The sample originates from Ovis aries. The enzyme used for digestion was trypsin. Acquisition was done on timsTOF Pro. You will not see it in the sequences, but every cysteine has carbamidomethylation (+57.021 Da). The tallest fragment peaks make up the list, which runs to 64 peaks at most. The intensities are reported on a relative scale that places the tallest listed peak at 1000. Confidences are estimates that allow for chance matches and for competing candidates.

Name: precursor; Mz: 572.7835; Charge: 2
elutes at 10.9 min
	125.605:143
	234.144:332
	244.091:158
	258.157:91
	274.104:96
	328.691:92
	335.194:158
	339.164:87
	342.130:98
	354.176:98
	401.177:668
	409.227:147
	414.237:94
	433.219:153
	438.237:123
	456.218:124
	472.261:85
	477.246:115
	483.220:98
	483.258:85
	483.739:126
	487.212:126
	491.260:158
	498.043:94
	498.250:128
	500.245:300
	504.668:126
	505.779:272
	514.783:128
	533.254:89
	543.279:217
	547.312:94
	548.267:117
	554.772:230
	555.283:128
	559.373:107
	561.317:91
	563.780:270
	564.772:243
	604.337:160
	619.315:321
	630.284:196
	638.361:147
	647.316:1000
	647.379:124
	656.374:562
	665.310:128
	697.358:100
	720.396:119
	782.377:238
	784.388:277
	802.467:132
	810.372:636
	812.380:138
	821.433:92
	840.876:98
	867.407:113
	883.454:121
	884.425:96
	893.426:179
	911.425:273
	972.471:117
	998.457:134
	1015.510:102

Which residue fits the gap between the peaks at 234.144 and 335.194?
Subtraction gives 101.050, which matches the residue mass of threonine (T) (101.048).

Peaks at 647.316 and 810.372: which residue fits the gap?
The separation is 163.056, consistent with tyrosine (Y) at residue mass 163.063.

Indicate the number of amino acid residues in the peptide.
Residue count: 9.

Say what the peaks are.
y2 +SK (234.144), y3 +T (335.194), y4 +Y (498.250), b3 +RED (401.177), b4 +V (500.245), b5 +F (647.316), b6 +Y (810.372), b7 +T (911.425), b7++ (456.218), b8 +S (998.457), b4-NH3 (483.220), b5-NH3 (630.284), b7-H2O (893.426), a2 (258.157), a5 (619.315), a6 (782.377), precursor-H2O++ (563.780)

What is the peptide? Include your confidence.
REDVFYTSK (99%)

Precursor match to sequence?
The m/z should be 572.7853 in theory, so the error is -3.1 ppm.

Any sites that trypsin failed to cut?
Missed sites: 1, after R1.

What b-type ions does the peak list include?
b3, b4, b5, b6, b7 and b8.